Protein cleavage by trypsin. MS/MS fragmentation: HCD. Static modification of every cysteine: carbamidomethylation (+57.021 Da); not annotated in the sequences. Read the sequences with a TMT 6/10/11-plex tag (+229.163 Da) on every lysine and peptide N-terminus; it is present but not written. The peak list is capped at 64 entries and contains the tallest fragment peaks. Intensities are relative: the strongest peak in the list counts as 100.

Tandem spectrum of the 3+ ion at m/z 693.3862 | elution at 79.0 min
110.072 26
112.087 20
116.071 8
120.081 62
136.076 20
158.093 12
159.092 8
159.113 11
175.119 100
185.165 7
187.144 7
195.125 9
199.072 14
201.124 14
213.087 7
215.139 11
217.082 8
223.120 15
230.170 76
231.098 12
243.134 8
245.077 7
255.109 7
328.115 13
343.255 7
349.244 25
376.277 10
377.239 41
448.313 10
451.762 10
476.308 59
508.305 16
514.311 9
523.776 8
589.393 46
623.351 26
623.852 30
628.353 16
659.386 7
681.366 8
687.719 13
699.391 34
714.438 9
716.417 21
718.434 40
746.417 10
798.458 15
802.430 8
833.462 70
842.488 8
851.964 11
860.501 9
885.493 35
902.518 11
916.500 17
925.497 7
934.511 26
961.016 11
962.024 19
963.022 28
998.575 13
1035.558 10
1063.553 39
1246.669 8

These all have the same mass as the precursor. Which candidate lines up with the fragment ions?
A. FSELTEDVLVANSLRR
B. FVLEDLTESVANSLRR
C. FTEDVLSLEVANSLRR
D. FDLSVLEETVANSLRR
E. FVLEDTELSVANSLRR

Choice E, FVLEDTELSVANSLRR. How many b and y ions match? 3 for A, 10 for B, 4 for C, 3 for D and 13 for E.

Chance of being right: 99%
Assignments: {"y1": 175.119, "cleaved tag": 230.170, "b5": 833.462, "immonium F": 120.081, "b2": 476.308, "b3": 589.393, "b1": 377.239, "b4": 718.434, "b7": 1063.553, "y8-NH3": 885.493, "y6-NH3": 699.391, "y11^2 13C": 623.852, "b6": 934.511, "y11^2": 623.351, "a1": 349.244, "y6": 716.417, "immonium R-NH3": 112.087, "b6-H2O": 916.500, "y5-NH3": 628.353, "y9^2": 508.305, "y7-NH3": 798.458, "internal DT-H2O": 199.072, "internal LS": 201.124, "prec-NH3^3": 687.719, "y9-NH3": 998.575, "internal TE": 231.098, "y1-NH3": 158.093, "y8": 902.518, "internal LE-CO": 215.139, "a2": 448.313, "a7": 1035.558, "y8^2": 451.762, "y4-NH3": 514.311, "internal DT": 217.082, "internal LE": 243.134, "internal TE-H2O": 213.087, "internal ED": 245.077}